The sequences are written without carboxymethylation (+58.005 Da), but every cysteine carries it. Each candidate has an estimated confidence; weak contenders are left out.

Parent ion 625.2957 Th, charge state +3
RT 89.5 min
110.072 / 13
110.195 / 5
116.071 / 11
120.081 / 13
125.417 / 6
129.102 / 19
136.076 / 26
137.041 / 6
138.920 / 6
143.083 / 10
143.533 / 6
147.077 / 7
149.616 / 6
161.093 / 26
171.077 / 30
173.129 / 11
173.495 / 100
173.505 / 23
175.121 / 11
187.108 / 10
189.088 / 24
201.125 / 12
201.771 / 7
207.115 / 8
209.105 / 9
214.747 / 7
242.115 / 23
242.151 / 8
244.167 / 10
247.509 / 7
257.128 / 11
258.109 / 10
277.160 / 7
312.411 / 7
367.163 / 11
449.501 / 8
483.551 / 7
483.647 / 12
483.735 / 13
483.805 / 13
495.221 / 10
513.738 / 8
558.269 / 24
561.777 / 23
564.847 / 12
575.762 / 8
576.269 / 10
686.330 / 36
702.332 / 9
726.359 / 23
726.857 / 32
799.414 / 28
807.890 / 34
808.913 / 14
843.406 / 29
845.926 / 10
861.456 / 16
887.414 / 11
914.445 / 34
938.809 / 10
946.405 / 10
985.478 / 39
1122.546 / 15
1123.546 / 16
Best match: TSAYSLEHADLGAGYYR [0.99]
Cleavages seen: 10 of 16; Protein: Signal-induced proliferation-associated protein 1 (SIPA1, Q96FS4); Protein positions: 204-220; Taxon: Homo sapiens; Precursor neutral mass: 1872.865 Da
Explained peaks:
- immonium H, 110.072
- immonium Y, 136.076
- a2, 161.093
- b2-H2O, 171.077
- int SL-CO, 173.129
- y1, 175.121
- b2, 189.088
- int SL, 201.125
- int HA, 209.105
- b3-H2O, 242.115
- int LGA, 242.151
- y4, 558.269
- y10++, 561.777
- y6, 686.330
- y13++, 726.359
- y13++ isotope, 726.857
- y7, 799.414
- y14++, 807.890
- y15++, 843.406
- y8, 914.445
- y9, 985.478
- y10, 1122.546
- y10 isotope, 1123.546

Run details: Sample organism: Homo sapiens. Conditions of this sample: material: immortalized podocytes, streptavidin pulldown; treatment: BioID bait Rac1; genotype: wild type. Cleaved with trypsin. Tandem mass spectra were obtained on Orbitrap Fusion.